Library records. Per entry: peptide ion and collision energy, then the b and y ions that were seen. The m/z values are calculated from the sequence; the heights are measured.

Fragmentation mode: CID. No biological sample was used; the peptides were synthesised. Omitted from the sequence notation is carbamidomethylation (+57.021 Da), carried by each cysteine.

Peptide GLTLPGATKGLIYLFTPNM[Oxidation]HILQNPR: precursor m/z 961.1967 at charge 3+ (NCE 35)
1249.1729 100% "y22++"
1235.6313 28% "y10"
618.3193 19% "y10++"
627.3573 14% "y5"
929.5273 14% "b18++"
1336.6791 10% "y11"
1305.7092 10% "b24++"
1305.7148 10% "y23++"
668.8431 9% "y11++"
872.5058 9% "b17++"
1022.0458 8% "y17++"
877.5002 8% "y7"
1136.6172 8% "y19++"
1646.9517 8% "b16"
1128.1165 8% "b21++"
1200.6465 8% "y21++"
740.4413 7% "y6"
880.4510 7% "y14++"
896.5200 6% "b10"
1184.6584 5% "b22++"
742.3774 5% "y12++"
839.4985 5% "b9"
1483.7474 5% "y12"
1122.6881 5% "b12"
1071.5745 5% "b20++"
514.2732 5% "y4"
1398.8356 4% "b14"
798.9194 4% "y13++"
993.5351 4% "y16++"
1545.9039 4% "b15"
1138.5786 4% "y9"
1285.7515 4% "b13"
386.2146 4% "y3"
1356.2388 4% "y24++"
1009.6041 4% "b11"
823.9794 3% "b16++"
643.3793 3% "b13++"
1024.5356 3% "y8"
569.7929 3% "y9++"
773.4556 3% "b15++"
385.2445 2% "b4"
711.4036 2% "b8"
610.3559 2% "b7"
439.2538 2% "y7++"
539.3188 2% "b6"
272.1605 2% "b3"
272.1717 2% "y2"
1596.8315 1% "y13"
482.2973 1% "b5"
505.3057 1% "b11++"
1759.8949 1% "y14"
1858.0472 1% "b18"
1872.9789 1% "y15"
314.1823 1% "y5++"
420.2529 1% "b9++"
1412.7808 1% "y25++"
1986.0630 1% "y16"
1744.0044 1% "b17"

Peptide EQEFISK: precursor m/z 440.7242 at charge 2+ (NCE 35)
234.1448 100% "y2"
347.2289 48% "y3"
494.2973 26% "y4"
623.3399 19% "y5"
147.1128 4% "y1"
387.1510 4% "b3"
258.1085 2% "b2"
376.2029 2% "y6++"
647.3035 1% "b5"
734.3356 1% "b6"
312.1736 1% "y5++"
751.3985 1% "y6"
534.2195 1% "b4"

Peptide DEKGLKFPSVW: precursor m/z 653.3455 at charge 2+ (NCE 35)
595.8320 100% "y10++"
551.3006 79% "b10++"
531.3107 73% "y9++"
933.5193 71% "y8"
1101.5939 50% "b10"
543.2773 47% "b5"
488.2504 39% "y4"
635.3188 36% "y5"
763.4138 34% "y6"
818.4407 32% "b7"
671.3723 18% "b6"
205.0972 13% "y1"
876.4978 13% "y7"
304.1656 11% "y2"
1002.5255 10% "b9"
430.1932 9% "b4"
915.4935 6% "b8"
245.0768 6% "b2"
373.1718 5% "b3"
1061.6143 5% "y9"
458.2504 2% "b8++"
391.1976 1% "y3"
501.7664 1% "b9++"
467.2633 1% "y8++"
382.2105 1% "y6++"
336.1898 1% "b6++"
1190.6569 1% "y10"
438.7525 1% "y7++"
272.1423 1% "b5++"

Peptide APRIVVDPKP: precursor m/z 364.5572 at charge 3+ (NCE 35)
341.2183 100% "y3"
376.2267 81% "b7++"
537.3508 38% "b5"
456.2453 31% "y4"
318.7132 28% "b6++"
555.3137 18% "y5"
269.1790 15% "b5++"
278.1605 12% "y5++"
510.8137 12% "y9++"
488.8005 9% "b9++"
438.2823 9% "b4"
228.6263 5% "y4++"
636.4191 5% "b6"
751.4461 5% "b7"
171.1128 4% "y3++"
116.0706 3% "y1"
462.2873 3% "y8++"
327.6947 3% "y6++"
169.0972 2% "b2"
219.6448 2% "b4++"
244.1656 2% "y2"
325.1983 2% "b3"
384.2367 1% "y7++"
848.4988 1% "b8"
654.3821 1% "y6"
163.1028 1% "b3++"

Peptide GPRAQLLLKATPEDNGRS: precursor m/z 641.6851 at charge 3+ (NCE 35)
774.3376 100% "y7"
849.5305 60% "b8"
575.3588 52% "b11++"
524.8349 42% "b10++"
946.4225 37% "y9"
875.3854 32% "y8"
736.4464 32% "b7"
745.9199 25% "b14++"
433.2154 22% "y4"
623.3624 19% "b6"
537.7623 14% "y10++"
387.6725 11% "y7++"
548.2423 10% "y5"
977.6255 9% "b9"
510.2783 9% "b5"
1074.5175 6% "y10"
489.3164 6% "b9++"
594.3044 6% "y11++"
677.2849 5% "y6"
831.4521 4% "b16++"
438.1963 4% "y8++"
688.4064 4% "b13++"
425.2689 3% "b8++"
368.7269 3% "b7++"
909.5027 3% "b17++"
1048.6626 3% "b10"
311.1826 2% "b3"
382.2197 2% "b4"
1187.6014 2% "y11"
312.1848 2% "b6++"
802.9414 2% "b15++"
771.4177 1% "y14++"
707.3884 1% "y13++"
319.1725 1% "y3"
1149.7102 1% "b11"
217.1113 1% "y4++"
933.5132 1% "y17++"
339.1461 1% "y6++"
262.1510 1% "y2"
1413.7697 1% "y13"

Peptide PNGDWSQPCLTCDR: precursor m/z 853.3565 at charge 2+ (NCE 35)
921.3917 100% "y7"
785.3213 23% "b7"
1136.4823 21% "y9"
1322.5616 13% "y10"
1049.4503 12% "y8"
551.2242 11% "y4"
384.1514 9% "b4"
804.8301 8% "y13++"
570.2307 6% "b5"
664.3083 5% "y5"
1494.6100 4% "y12"
657.2627 4% "b6"
824.3389 4% "y6"
450.1765 4% "y3"
1155.4888 3% "b10"
1531.5940 3% "b13"
1256.5365 2% "b11"
661.7844 2% "y10++"
525.2288 2% "y8++"
568.7448 1% "y9++"
269.1244 1% "b3"
1416.5671 1% "b12"
1437.5885 1% "y11"
882.3741 1% "b8"
1042.4047 1% "b9"
719.2979 1% "y11++"
290.1459 1% "y2"
1608.6530 1% "y13"
461.1995 1% "y7++"

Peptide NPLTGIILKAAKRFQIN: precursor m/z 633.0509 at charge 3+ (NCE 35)
786.9828 100% "y14++"
736.4590 35% "y13++"
843.5249 33% "y15++"
651.4062 8% "y11++"
707.9483 6% "y12++"
325.1870 6% "b3"
892.0513 5% "y16++"
883.0460 4% "b16++"
426.2347 4% "b4"
805.4679 3% "y6"
474.2747 3% "y8++"
762.4747 3% "b14++"
677.3729 3% "y5"
826.5040 3% "b15++"
538.3222 3% "y9++"
610.8899 3% "b12++"
212.1030 2% "b2"
947.5421 2% "y8"
876.5050 2% "y7"
1021.6404 2% "b10"
709.4243 2% "b7"
511.3239 1% "b10++"
483.2562 1% "b5"
950.6033 1% "b9"
688.9404 1% "b13++"
521.2719 1% "y4"
822.5084 1% "b8"
475.8053 1% "b9++"
374.2034 1% "y3"
438.7561 1% "y7++"
246.1448 1% "y2"
1075.6371 1% "y9"
403.2376 1% "y6++"
1092.6776 1% "b11"
339.1901 1% "y5++"
1188.7212 1% "y10"
1220.7725 1% "b12"